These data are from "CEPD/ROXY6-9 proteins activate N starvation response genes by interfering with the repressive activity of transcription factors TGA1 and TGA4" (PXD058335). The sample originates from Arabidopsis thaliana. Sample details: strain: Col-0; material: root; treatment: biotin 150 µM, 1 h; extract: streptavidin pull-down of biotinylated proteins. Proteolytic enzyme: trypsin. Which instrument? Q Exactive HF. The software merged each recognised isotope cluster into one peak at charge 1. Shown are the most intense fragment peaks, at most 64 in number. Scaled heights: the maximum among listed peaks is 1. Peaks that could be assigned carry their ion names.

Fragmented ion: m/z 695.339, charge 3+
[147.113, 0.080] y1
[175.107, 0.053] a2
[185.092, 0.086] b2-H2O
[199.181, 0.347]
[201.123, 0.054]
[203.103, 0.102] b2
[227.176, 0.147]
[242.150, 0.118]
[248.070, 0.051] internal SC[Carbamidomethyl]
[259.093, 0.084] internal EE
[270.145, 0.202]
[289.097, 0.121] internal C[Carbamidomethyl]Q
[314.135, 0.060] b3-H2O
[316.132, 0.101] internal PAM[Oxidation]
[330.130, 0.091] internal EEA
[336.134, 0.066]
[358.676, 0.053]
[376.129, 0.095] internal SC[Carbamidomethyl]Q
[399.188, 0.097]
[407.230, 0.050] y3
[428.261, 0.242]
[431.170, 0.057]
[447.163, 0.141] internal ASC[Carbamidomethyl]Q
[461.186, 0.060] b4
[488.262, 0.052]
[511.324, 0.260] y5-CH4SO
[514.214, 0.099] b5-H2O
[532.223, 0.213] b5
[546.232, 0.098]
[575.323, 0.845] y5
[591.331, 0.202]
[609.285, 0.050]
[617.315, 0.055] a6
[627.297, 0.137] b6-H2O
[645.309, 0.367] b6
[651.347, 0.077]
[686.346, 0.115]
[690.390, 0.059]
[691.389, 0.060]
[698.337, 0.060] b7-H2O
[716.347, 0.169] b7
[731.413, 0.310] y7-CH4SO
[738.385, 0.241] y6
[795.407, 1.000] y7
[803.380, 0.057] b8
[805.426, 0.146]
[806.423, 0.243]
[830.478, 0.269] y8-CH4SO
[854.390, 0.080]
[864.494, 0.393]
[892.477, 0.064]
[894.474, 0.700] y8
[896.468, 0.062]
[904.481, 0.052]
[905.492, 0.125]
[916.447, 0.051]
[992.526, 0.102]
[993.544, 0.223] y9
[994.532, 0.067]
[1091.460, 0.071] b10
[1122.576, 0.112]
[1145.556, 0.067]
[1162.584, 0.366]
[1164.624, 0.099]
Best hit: TTEEAIASC[Carbamidomethyl]QVVGYPAM[Oxidation]IK
Confidence in the match: confident, 99%
PTMs: carbamidomethylation on C9 and oxidation on M17
Molecular formula: C89H146N22O31S2
Calculated mass: 2082.9966 Da
Share of listed intensity explained: 60%
Cleavage: one end was not made by the enzyme
Order not fixed by the main ion series: C9-Q10, P15-A16, M17-I18